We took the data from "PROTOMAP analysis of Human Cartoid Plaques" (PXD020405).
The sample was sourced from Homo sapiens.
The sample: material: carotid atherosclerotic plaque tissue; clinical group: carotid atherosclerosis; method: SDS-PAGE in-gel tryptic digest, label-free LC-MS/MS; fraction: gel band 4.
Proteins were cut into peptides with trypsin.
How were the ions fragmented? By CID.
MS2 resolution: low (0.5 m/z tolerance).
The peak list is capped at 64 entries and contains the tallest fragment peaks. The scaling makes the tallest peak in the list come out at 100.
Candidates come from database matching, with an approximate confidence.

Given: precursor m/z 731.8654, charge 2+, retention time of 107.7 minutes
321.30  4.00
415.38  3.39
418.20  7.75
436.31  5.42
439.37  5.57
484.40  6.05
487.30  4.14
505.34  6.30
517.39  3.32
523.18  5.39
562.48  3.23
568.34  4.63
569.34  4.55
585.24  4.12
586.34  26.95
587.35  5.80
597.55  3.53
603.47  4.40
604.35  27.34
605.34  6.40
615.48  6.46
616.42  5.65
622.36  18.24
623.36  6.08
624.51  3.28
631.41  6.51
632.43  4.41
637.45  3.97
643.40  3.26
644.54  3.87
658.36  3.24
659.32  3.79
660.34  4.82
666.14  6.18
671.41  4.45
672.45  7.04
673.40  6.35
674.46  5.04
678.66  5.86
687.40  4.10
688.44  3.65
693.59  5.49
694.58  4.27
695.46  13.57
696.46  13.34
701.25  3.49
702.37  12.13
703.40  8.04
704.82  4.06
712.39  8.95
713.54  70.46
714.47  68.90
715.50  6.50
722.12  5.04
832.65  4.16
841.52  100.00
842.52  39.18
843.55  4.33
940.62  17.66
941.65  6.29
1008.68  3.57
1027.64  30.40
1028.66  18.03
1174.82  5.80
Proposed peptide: GGSSFSVPIFYSSK (prob. 0.99)
Elemental formula: C68H99N15O21
Theoretical neutral mass: 1461.7140 Da
Matched intensity: 44%
Bonds covered: 6 of 13
From protein: Complement component C6 (C6, P13671)
Residues: 275-288
Neutral mass: 1461.716 Da
Specificity: one end was not made by the enzyme
Labelled peaks: 321.30 = y3 | 484.40 = y4 | 631.41 = y5 | 841.52 = y7 | 940.62 = y8 | 1027.64 = y9 | 436.31 = b5 | 622.36 = b7 | 418.20 = b5-H2O | 604.35 = b7-H2O | 702.37 = b8-NH3 | 605.34 = b7-H2O isotope | 623.36 = b7 isotope | 842.52 = y7 isotope | 941.65 = y8 isotope | 1028.66 = y9 isotope